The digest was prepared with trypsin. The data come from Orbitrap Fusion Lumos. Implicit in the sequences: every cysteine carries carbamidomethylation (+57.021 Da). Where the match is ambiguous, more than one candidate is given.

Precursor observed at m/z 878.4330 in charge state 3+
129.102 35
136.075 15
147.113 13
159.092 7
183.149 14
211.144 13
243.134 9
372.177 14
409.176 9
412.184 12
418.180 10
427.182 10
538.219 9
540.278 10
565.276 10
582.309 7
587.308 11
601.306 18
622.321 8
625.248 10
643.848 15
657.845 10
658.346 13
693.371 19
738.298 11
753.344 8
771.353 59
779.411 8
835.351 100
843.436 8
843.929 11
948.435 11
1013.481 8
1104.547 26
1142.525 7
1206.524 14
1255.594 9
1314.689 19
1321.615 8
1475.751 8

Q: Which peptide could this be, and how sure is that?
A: KYSWKPEGGAPIIEEIPAEEM(ox)DK [0.99]

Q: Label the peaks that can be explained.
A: y1-H2O at 129.102; imm. Y at 136.075; y1 at 147.113; imm. W at 159.092; int PI-CO at 183.149; int PI at 211.144; int IE at 243.134; int IEE at 372.177; y3 at 409.176; int PEGGA at 412.184; y7^2 at 418.180; int PAEE at 427.182; y4 at 538.219; b4 at 565.276; b11^2 at 601.306; b12^2 at 657.845; b12^2 M+1 at 658.346; b5 at 693.371; y6 at 738.298; y7-CH4SO at 771.353; y7 at 835.351; b15^2 at 843.436; y8 at 948.435; y9-CH4SO at 1013.481; b10 at 1104.547; y10-CH4SO at 1142.525; y10 at 1206.524; b12 at 1314.689

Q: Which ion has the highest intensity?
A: m/z 835.351 is assigned as y7, that is, the last 7 residues (PAEEMDK), charge 1+.